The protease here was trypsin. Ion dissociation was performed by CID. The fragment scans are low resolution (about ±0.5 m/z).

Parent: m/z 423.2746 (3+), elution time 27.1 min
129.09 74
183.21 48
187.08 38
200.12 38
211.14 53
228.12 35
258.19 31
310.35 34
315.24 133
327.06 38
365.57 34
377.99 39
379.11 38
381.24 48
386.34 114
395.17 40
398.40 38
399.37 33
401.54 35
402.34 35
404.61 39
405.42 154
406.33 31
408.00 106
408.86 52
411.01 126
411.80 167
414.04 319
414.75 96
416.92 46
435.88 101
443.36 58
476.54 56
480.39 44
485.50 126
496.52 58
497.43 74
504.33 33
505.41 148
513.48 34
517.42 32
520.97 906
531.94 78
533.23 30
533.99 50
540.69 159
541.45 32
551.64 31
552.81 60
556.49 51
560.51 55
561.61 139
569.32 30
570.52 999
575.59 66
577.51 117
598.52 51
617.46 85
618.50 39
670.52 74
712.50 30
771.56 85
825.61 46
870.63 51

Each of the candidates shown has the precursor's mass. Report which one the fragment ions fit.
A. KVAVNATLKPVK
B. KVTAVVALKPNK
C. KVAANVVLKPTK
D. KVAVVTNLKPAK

D

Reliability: 0.99
Peak assignments:
- b2, 228.12
- y3, 315.24
- y7²⁺, 386.34
- b4, 398.40
- y8²⁺, 435.88
- y4, 443.36
- y9²⁺, 485.50
- b5, 497.43
- y10²⁺, 520.97
- y5, 556.49
- b11²⁺ or y11-H2O²⁺, 561.61
- y11²⁺, 570.52
- b6, 598.52
- y6, 670.52
- b7, 712.50
- y7, 771.56
- b8, 825.61
- y8, 870.63